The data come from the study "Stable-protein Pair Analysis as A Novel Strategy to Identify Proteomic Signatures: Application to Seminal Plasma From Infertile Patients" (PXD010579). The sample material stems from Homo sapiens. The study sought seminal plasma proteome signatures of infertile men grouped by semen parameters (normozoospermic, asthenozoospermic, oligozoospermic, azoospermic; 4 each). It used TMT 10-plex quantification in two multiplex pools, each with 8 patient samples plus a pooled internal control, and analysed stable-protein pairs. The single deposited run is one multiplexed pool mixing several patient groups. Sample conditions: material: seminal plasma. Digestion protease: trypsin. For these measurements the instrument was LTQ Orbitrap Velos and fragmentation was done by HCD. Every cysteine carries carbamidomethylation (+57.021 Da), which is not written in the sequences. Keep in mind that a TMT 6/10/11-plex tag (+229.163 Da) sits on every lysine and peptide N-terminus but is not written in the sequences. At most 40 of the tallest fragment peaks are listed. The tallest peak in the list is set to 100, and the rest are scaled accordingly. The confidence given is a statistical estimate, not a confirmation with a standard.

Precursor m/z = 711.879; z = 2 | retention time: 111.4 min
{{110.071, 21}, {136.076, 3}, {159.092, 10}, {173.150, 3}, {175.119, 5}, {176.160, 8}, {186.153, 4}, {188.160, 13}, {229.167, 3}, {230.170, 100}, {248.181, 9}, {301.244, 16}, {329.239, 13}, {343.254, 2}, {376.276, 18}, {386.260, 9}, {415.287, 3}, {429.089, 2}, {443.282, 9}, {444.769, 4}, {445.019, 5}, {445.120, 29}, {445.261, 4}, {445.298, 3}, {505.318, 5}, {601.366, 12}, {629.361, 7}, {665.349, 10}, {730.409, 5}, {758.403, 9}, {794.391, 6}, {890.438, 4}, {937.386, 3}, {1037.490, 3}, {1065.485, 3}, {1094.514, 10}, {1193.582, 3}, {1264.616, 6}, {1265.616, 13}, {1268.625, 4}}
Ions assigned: 376.276: y1, 505.318: y2, 665.349: y3, 794.391: y4, 1037.490: y6, 1094.514: y7, 329.239: b1, 386.260: b2, 443.282: b3, 629.361: b4, 758.403: b5, 301.244: a1, 415.287: a3, 601.366: a4, 730.409: a5, 159.092: W immonium, 230.170: intact tag
Candidate peptides:
1. VGGWECEK | 99%
Mods: only the fixed ones; Calculated mass: 1421.7379 Da; Matched intensity: 62%; Bond coverage: 7 of 7; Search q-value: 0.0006; Termini: one end was not made by the enzyme; Residues whose order the peaks leave open: none